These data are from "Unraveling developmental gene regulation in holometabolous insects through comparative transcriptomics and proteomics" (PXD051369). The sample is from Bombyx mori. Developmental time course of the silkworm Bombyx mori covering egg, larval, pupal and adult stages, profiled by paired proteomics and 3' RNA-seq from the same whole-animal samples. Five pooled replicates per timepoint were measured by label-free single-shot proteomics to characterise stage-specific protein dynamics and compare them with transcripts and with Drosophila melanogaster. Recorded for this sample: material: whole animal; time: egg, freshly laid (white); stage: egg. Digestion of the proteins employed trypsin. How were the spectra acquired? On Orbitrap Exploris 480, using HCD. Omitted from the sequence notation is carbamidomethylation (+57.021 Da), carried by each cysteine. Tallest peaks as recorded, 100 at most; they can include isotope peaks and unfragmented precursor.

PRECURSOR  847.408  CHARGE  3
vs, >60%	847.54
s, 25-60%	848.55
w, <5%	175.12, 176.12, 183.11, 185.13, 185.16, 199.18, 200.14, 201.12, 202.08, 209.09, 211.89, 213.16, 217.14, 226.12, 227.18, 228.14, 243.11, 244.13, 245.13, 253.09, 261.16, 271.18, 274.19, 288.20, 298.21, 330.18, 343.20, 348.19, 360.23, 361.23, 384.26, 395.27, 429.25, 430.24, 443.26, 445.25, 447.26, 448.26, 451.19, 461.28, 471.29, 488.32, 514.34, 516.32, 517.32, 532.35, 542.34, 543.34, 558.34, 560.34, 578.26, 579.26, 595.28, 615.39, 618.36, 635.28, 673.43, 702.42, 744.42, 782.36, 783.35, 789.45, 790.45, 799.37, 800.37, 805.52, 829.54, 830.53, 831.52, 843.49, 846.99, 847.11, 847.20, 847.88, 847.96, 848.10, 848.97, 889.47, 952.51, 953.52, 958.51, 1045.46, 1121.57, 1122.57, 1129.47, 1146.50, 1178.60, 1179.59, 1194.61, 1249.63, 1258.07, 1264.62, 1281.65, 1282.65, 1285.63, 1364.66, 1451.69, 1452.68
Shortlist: {"NID(-18.01)GNVGFMDTLSNQYSSVGVVNK": "85%", "none of these": "15%"}
Chemical formula: C109H170N30O38S; Monoisotopic mass: 2539.2013 Da; Intensity explained: 6%; Precursor neutral mass: 2539.202 Da; Order not fixed by the main ion series: N1-I2, D3-V6, G7-F8, M9-D10, N14-Q15, G20-V21, N23-K24
Labelled peaks:
261.16 y2
360.23 y3
516.32 y5
615.39 y6
702.42 y7
789.45 y8
952.51 y9
1194.61 y11
1281.65 y12
228.14 b2
595.28 b6
799.37 b8
1045.46 b10
1146.50 b11
244.13 y2-NH3
343.20 y3-NH3
1264.62 y12-NH3
578.26 b6-NH3
635.28 b7-NH3
782.36 b8-NH3
1129.47 b11-NH3
200.14 a2
361.23 y3 13C
517.32 y5 13C
579.26 b6-NH3 13C
783.35 b8-NH3 13C
790.45 y8 13C
953.52 y9 13C
1282.65 y12 13C